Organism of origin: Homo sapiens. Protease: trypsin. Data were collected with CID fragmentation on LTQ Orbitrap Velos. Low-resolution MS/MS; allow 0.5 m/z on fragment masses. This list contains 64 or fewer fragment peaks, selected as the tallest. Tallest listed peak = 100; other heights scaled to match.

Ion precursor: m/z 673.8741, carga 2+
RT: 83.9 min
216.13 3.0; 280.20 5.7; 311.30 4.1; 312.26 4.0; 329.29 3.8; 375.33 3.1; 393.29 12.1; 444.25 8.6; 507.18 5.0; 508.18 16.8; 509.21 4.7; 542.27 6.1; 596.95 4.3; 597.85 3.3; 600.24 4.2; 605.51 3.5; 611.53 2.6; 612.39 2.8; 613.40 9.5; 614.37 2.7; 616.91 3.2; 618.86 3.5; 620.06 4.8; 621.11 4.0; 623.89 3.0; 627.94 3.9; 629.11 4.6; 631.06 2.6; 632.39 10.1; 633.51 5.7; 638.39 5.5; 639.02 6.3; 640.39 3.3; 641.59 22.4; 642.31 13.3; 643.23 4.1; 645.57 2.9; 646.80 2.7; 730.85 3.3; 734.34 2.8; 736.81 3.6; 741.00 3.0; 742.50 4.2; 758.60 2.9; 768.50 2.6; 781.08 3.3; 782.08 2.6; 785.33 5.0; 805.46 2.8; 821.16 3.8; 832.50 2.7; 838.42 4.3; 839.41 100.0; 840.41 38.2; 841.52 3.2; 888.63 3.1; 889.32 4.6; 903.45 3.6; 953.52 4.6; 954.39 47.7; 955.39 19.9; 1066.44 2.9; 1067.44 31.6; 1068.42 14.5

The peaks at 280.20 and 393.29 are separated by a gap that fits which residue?
That is a gap of 113.09, so it matches leucine or isoleucine (L/I) (residue mass 113.08).

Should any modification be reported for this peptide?
The answer is yes: oxidation on M1, a SILAC label on K2 and a heavy SILAC label on R11.

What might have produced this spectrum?
M[+15.9949]K[+4.0251]IDPEAFITR[+6.0201], secure

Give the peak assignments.
280.20 b2, 375.33 b3-H2O, 393.29 b3, 508.18 b4, 509.21 b4 13C, 542.27 y4, 613.40 y5, 614.37 y5 13C, 734.34 b6, 742.50 y6, 805.46 b7, 839.41 y7, 840.41 y7 13C, 954.39 y8, 955.39 y8 13C, 1067.44 y9, 1068.42 y9 13C

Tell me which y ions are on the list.
y4, y5, y6, y7, y8 and y9.

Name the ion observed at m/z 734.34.
The ion b6 gives the peak at m/z 734.34; it corresponds to the first 6 residues (MKIDPE), charge 1+.